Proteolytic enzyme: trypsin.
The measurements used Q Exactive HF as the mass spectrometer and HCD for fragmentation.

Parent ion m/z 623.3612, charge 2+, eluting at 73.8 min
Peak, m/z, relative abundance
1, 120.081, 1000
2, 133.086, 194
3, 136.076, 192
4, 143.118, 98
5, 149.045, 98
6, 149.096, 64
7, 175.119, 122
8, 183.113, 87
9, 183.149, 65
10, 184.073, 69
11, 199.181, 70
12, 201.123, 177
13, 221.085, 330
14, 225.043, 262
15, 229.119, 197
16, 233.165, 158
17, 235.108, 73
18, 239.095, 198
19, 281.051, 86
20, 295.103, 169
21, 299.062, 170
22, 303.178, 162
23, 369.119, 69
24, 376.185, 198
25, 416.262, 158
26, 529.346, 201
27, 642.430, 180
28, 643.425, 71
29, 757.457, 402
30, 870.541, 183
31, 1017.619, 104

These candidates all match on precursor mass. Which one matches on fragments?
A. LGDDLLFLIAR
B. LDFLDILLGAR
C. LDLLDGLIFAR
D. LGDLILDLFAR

Choice B (LDFLDILLGAR).

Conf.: near certain, 99%
What each peak is:
m/z 120.081: imm(F)
m/z 175.119: y1
m/z 201.123: a2
m/z 229.119: b2
m/z 303.178: y3
m/z 376.185: b3
m/z 416.262: y4
m/z 529.346: y5
m/z 642.430: y6
m/z 757.457: y7
m/z 870.541: y8
m/z 1017.619: y9